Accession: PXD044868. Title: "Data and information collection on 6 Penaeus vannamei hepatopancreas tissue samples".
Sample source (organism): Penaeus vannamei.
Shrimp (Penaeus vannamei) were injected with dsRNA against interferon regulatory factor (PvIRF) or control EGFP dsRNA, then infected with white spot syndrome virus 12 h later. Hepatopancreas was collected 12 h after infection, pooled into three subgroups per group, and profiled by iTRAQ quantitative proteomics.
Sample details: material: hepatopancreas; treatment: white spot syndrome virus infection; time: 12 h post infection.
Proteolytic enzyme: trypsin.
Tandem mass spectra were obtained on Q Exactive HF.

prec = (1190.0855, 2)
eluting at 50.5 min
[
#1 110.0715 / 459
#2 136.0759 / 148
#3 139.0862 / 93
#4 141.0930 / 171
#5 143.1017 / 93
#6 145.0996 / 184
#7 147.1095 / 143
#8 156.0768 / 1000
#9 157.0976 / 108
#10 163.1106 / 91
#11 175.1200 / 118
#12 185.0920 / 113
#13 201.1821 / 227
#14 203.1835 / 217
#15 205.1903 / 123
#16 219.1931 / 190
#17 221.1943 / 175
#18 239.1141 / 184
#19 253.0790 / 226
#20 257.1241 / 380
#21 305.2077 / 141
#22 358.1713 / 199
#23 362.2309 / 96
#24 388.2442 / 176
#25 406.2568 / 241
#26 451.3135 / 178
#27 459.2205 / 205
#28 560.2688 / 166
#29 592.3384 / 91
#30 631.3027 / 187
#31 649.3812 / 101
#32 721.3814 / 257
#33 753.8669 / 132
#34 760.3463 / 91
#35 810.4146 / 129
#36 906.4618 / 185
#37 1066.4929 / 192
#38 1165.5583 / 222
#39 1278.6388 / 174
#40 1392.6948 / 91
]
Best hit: [iTRAQ8plex]-TWEGQC[Carbamidomethyl]VLNNLEATTTTH
Chance of being right: 99%
PTMs: an iTRAQ 8-plex tag on the N-terminus and carbamidomethylation on C6 | Chemical formula: C94[13C]7H159N28[15N]O35S | Calculated monoisotopic mass: 2378.1479 Da | Precursor mass error: +3.6 ppm | Matched intensity: 56% | Bond coverage: 15 of 17 | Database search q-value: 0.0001 | Residues whose order the peaks leave open: G4-Q5, N10-L11
Interpreted peaks:
imm H	110.0715
y1	156.0768
y2-18	239.1141
y2	257.1241
y3	358.1713
b1	406.2568
y4	459.2205
y5	560.2688
b2	592.3384
y6	631.3027
b3	721.3814
y7	760.3463
b5	906.4618
b6	1066.4929
b7	1165.5583
b8	1278.6388
b9	1392.6948